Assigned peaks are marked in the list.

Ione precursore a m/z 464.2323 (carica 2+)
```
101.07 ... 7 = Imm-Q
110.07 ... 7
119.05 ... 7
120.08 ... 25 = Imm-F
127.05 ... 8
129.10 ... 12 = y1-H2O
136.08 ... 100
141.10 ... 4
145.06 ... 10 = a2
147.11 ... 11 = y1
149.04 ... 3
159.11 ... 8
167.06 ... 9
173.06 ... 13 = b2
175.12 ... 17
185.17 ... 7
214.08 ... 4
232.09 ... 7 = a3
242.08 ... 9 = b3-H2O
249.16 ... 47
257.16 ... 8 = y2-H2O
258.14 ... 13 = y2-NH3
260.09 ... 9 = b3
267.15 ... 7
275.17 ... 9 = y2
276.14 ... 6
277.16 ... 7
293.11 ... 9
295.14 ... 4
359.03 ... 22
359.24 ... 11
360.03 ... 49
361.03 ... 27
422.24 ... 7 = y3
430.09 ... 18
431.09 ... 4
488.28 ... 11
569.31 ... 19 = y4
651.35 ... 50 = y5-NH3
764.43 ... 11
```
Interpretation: DGSVFFQK
Confidence: firm, 99%
Mods: none | Elemental formula: C43H62N10O13 | Monoisotopic mass: 926.4498 Da | Precursor mass error: +0.3 ppm | Explained intensity: 34% | Bonds covered: 6 of 7 | From protein: 26S proteasome regulatory particle non-ATPase subunit12 (Os07g0435100, B9FWY1) | Protein positions: 230-237 | Taxon: Oryza sativa | Neutral mass: 926.450 Da

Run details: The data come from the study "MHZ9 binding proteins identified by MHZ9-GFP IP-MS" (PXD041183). Taxon: Oryza sativa. Sample conditions: material: etiolated seedlings; treatment: ethylene; dose: 10 μL/L; time: 8 h ethylene, 2-day-old seedlings; extract: GFP-Trap immunoprecipitation. Proteins were proteolysed with trypsin. Measured on Q Exactive.